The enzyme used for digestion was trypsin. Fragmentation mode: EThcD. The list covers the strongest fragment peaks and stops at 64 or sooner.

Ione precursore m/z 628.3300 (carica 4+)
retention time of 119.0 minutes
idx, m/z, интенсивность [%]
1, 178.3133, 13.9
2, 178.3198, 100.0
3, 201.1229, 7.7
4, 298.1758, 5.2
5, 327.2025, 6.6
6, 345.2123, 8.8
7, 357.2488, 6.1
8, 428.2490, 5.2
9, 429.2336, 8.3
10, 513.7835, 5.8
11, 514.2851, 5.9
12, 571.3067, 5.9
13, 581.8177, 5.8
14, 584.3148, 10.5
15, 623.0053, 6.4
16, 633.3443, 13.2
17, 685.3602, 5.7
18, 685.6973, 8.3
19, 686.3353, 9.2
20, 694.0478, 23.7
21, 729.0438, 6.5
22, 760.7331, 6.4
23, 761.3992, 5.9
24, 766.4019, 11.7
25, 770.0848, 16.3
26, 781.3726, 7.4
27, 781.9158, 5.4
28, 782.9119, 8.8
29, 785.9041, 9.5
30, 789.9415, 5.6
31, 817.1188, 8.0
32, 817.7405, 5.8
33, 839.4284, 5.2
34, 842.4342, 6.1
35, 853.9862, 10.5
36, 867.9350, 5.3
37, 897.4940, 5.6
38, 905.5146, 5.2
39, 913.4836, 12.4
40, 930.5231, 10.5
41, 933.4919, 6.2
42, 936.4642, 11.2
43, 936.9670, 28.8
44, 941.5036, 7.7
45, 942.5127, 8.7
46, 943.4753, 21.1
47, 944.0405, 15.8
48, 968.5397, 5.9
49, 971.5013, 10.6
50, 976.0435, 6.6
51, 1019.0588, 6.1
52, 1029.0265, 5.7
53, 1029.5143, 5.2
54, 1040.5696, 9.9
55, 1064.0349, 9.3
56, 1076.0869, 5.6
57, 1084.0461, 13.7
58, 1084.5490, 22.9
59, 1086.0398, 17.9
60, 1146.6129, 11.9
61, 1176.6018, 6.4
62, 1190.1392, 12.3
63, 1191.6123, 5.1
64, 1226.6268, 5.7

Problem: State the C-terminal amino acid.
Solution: Lysine, K.

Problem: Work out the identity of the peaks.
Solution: [(345.2123, "c(3)"), (357.2488, "y(3)"), (571.3067, "c(5)"), (685.3602, "y(18)+++"), (685.6973, "y(18)+++ isotope"), (686.3353, "c(6)"), (760.7331, "z(20)+++"), (781.9158, "c(13)++"), (785.9041, "z(14)++"), (839.4284, "c(14)++"), (842.4342, "c(7)"), (867.9350, "c(15)++"), (913.4836, "z(16)++"), (936.4642, "c(16)++"), (941.5036, "c(8)"), (942.5127, "c(8) isotope"), (1084.0461, "z(19)++"), (1084.5490, "z(19)++ isotope"), (1086.0398, "c(19)++")]

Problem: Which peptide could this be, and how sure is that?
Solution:
1. VDIEPDRVYIFTPDGHAIDLPK - near certain